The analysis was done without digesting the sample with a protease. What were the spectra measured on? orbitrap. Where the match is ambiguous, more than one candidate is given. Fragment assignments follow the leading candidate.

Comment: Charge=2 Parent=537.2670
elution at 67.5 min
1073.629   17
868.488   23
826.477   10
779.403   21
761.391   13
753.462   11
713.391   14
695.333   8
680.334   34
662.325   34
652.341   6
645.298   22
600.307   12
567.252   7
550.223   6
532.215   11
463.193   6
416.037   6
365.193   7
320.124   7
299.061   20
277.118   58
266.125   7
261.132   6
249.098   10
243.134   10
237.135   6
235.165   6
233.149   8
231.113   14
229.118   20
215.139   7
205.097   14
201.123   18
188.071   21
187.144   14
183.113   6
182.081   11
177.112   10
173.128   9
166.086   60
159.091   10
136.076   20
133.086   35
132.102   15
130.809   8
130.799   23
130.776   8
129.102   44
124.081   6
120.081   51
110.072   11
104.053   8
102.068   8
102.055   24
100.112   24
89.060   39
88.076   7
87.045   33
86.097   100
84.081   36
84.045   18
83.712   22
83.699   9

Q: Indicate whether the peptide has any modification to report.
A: No.

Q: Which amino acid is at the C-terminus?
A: Phenylalanine (F).

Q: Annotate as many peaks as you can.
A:
y1 +F: 166.086
b2 +QH: 266.125
b3 +V: 365.193
b5 +DS: 567.252
b6 +I: 680.334
b7 +V: 779.403
y2-H2O: 277.118
b2-NH3: 249.098
b4-NH3: 463.193
b5-NH3: 550.223
b6-H2O: 662.325
b7-H2O: 761.391
a6: 652.341
imm. E-H2O: 84.045
imm. L/I: 86.097
imm. E: 102.055
imm. H: 110.072
imm. F: 120.081

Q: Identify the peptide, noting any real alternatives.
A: QHVDSIVEF
Reliability: 0.99

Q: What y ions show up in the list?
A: y1.

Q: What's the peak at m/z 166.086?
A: m/z 166.086, ion y1, the last residue (F), charge 1+.